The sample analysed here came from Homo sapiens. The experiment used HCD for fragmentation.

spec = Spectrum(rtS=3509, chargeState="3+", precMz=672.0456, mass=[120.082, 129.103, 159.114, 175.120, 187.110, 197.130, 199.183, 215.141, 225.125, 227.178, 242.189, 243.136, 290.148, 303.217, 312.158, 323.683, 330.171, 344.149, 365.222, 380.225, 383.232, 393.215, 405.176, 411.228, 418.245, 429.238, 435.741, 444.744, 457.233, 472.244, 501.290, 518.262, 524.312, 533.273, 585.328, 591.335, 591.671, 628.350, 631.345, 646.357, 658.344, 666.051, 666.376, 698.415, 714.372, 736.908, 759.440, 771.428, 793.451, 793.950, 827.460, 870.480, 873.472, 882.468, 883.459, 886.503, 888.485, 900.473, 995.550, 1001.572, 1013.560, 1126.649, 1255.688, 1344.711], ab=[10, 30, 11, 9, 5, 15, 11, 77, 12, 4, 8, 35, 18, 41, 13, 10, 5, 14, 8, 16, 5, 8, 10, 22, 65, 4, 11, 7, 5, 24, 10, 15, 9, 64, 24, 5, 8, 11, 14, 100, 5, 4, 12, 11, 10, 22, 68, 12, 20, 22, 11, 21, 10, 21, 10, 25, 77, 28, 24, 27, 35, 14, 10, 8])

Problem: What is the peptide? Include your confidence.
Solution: {"ELSVLKDDILEILDDRK": "confident, 99%"}

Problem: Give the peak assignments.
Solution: 646.357 -> y5+, 215.141 -> a2+, 888.485 -> y7+, 759.440 -> y6+, 418.245 -> y3+, 533.273 -> y4+, 303.217 -> y2+, 243.136 -> b2+, 1013.560 -> b9+, 129.103 -> y1-H2O+, 900.473 -> b8+, 1001.572 -> y8+, 886.503 -> y15++, 995.550 -> b9-H2O+, 472.244 -> int LKDD, 411.228 -> b4-H2O+, 793.950 -> y13++ M+1, 736.908 -> y12++, 882.468 -> b8-H2O+, 870.480 -> y7-H2O+, 793.451 -> y13++, 380.225 -> y6++, 1126.649 -> b10+, 344.149 -> int DDI, 312.158 -> b3-H2O+, 666.376 -> p-NH3+++, 225.125 -> b2-H2O+, 435.741 -> y7-H2O++, 199.183 -> int IL-CO, 159.114 -> int SV-CO, 628.350 -> b11++, 501.290 -> y8++, 1255.688 -> b11+, 323.683 -> y5++, 524.312 -> b5-H2O+, 591.671 -> y15+++ M+1, 1344.711 -> y11+, 242.189 -> int LK, 444.744 -> y7++, 187.110 -> int SV, 457.233 -> int DDIL, 591.335 -> y15+++, 330.171 -> b3+, 227.178 -> int IL, 429.238 -> b4+